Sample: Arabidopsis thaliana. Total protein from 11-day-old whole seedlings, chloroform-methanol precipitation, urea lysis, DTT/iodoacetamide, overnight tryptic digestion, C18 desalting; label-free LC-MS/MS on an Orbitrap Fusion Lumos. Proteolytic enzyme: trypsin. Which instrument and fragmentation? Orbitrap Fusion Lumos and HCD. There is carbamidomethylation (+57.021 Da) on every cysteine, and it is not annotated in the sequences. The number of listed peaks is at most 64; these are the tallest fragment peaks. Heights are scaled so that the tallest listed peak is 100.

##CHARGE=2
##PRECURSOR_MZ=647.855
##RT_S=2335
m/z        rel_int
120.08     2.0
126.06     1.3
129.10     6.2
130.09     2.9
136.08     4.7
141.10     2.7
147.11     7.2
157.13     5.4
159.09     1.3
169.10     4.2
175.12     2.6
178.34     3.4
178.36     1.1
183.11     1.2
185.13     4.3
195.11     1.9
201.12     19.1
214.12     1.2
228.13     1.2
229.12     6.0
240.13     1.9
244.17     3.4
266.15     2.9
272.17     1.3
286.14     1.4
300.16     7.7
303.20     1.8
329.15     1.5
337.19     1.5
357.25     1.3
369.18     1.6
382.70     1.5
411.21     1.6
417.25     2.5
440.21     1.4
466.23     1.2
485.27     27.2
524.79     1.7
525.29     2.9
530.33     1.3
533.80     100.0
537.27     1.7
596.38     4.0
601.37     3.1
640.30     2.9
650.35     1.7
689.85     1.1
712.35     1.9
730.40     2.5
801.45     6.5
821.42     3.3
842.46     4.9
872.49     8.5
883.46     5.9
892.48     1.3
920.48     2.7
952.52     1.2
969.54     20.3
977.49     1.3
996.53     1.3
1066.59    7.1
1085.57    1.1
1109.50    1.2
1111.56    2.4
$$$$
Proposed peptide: DIPPAAEALNGVK [firm]
Modified residues: none
Calculated mass: 1293.6929 Da
Matched intensity: 77%
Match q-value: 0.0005
Neutral mass: 1293.695 Da
Termini: one end was not made by the enzyme
Identified fragments:
- 147.11: y1
- 303.20: y3
- 417.25: y4
- 530.33: y5
- 601.37: y6
- 801.45: y8
- 872.49: y9
- 969.54: y10
- 485.27: y10++
- 1066.59: y11
- 533.80: y11++
- 229.12: b2
- 129.10: y1-H2O
- 130.09: y1-NH3
- 952.52: y10-NH3
- 524.79: y11-H2O++
- 525.29: y11-NH3++
- 201.12: a2
- 141.10: int(PA-CO)
- 157.13: int(AL-CO)
- 169.10: int(PA)
- 185.13: int(AL)
- 195.11: int(PP)
- 228.13: int(LN)
- 240.13: int(PAA)
- 266.15: int(PPA)
- 337.19: int(PPAA)
- 369.18: int(PAAE)
- 440.21: int(PAAEA)
- 466.23: int(PPAAE)
- 537.27: int(PPAAEA)